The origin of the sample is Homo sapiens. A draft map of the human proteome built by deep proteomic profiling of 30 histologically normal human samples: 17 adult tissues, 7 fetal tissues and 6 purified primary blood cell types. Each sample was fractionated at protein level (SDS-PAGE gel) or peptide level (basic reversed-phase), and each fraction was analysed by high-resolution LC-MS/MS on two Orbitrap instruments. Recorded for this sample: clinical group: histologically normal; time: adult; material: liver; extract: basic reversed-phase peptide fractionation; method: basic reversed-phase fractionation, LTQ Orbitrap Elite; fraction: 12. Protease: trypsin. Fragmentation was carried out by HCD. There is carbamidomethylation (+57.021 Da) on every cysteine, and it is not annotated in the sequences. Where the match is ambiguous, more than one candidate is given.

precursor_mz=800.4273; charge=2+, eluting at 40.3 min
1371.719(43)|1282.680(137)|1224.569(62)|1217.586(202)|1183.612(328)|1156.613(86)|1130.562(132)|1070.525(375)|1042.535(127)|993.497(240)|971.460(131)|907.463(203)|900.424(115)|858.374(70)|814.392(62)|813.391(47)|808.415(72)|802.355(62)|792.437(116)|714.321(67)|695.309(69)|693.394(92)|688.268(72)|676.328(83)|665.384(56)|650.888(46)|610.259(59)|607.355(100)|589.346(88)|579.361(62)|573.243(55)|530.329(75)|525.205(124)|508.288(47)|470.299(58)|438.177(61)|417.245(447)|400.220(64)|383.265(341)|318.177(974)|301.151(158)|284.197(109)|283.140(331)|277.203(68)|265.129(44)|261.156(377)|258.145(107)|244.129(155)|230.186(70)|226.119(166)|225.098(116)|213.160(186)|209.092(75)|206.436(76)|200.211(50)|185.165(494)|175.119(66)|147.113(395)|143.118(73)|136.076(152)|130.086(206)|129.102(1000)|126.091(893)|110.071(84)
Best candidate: [+42.0106]-VLKSHGQDYLVGNK, 98%
Molecular formula: C71H114N20O22; Monoisotopic mass: 1598.8417 Da; Error: -1.0 ppm; Explained intensity: 68%; Backbone bonds with an ion: 10 of 13; Precursor neutral mass: 1598.840 Da
Assigned peaks: {"y1-H2O": 129.10, "y3": 318.18, "int. LV-CO": 185.17, "y4": 417.25, "y1": 147.11, "y2": 261.16, "b9": 1070.53, "b3": 383.27, "b10": 1183.61, "y9": 993.50, "y1-NH3": 130.09, "b8": 907.46, "y11": 1217.59, "int. LV": 213.16, "y3-NH3": 301.15, "y2-NH3": 244.13, "Y immonium": 136.08, "b11": 1282.68, "y10": 1130.56, "a9": 1042.54, "b7": 792.44, "int. SH": 225.10, "b5": 607.36, "y6": 693.39, "b5-H2O": 589.35, "H immonium": 110.07, "y5": 530.33, "y7": 808.42, "y4-NH3": 400.22, "a5": 579.36, "b4": 470.30}